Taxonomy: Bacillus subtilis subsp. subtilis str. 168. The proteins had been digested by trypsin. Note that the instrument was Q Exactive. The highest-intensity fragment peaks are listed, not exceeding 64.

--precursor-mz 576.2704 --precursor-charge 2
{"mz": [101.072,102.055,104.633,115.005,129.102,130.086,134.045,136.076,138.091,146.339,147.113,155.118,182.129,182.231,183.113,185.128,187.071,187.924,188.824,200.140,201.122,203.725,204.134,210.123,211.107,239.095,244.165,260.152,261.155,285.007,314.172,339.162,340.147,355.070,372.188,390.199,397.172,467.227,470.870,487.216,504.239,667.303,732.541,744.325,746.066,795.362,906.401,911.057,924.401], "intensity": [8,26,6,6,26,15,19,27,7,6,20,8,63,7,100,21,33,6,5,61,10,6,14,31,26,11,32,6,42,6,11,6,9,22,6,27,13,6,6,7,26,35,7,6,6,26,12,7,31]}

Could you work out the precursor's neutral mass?
Multiplying (m/z − 1.00728) by 2 gives a neutral mass of 1150.526 Da.

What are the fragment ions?
147.113 y1, 204.134 y2, 261.155 y3, 390.199 y4, 504.239 y5, 667.303 y6, 795.362 y8, 924.401 y9, 129.102 y1-18, 130.086 y1-17, 372.188 y4-18, 487.216 y5-17, 906.401 y9-18, 210.123 b2-18, 211.107 b2-17, 339.162 b3-18, 340.147 b3-17, 397.172 b4-17, 467.227 b5-18, 744.325 b7-18, 101.072 a1, 200.140 a2, 187.071 int(EG), 102.055 immonium E, 136.076 immonium Y

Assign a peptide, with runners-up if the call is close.
QVEGAYNEGGK
ID confidence: 99%